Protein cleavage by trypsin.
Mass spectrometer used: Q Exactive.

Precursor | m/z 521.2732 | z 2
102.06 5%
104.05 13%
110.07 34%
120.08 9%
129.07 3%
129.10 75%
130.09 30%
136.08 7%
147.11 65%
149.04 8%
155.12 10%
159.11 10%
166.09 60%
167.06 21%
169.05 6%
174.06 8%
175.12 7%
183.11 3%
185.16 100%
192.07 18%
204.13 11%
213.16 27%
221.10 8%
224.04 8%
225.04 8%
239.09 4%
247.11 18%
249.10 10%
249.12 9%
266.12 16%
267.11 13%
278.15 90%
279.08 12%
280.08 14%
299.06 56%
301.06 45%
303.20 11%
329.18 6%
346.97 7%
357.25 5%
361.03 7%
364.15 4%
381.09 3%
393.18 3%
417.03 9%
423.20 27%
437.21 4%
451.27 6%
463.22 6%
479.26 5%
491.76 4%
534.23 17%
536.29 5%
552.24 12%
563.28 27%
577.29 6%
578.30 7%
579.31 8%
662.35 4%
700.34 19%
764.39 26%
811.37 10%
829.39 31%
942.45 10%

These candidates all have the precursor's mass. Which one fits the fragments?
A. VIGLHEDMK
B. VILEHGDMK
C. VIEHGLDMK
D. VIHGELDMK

C (VIEHGLDMK). b and y ions with a match: 6 for A, 6 for B, 10 for C and 7 for D.

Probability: 99%
Peak assignments: 185.16 a2; 278.15 y2; 129.10 y1-H2O; 147.11 y1; 110.07 Imm-H; 829.39 y7; 130.09 y1-NH3; 423.20 int HGLD; 213.16 b2; 563.28 y5; 764.39 b7; 700.34 y6; 104.05 Imm-M; 267.11 int EH; 249.10 int EH-H2O; 811.37 y7-H2O; 451.27 a4; 463.22 y8-NH3++; 102.06 Imm-E; 536.29 b5; 479.26 b4; 393.18 y3